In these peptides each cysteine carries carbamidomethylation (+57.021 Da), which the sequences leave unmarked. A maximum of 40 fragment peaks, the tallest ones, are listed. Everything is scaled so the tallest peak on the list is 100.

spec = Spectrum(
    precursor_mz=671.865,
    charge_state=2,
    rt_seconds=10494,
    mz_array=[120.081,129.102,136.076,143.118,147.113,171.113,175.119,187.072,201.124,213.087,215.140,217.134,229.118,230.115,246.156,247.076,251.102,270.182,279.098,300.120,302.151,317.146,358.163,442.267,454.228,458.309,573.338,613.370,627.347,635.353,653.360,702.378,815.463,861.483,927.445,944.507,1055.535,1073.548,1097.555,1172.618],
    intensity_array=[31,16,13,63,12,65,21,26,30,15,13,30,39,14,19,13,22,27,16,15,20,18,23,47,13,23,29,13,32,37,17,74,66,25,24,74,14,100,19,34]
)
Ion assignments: 143.118: a2, 171.113: b2, 175.119: y1, 201.124: internal-VE-28, 229.118: internal-VE, 246.156: y2, 270.182: b3, 358.163: internal-VEE, 458.309: y4, 573.338: y5, 702.378: y6, 815.463: y7, 944.507: y8, 1055.535: y9-18, 1073.548: y9, 1172.618: y10
Best match: GIVEEIEDLVAR - confident, 99%
Molecular formula: C58H99N15O21; Calculated mass: 1341.7140 Da; Measured neutral mass: 1341.715 Da

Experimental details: Recorded for this sample: organism: Gallus gallus; fraction: high-pH fraction 7. The peptides result from digestion with trypsin. The instrument in this experiment was Q Exactive; ions were fragmented by HCD.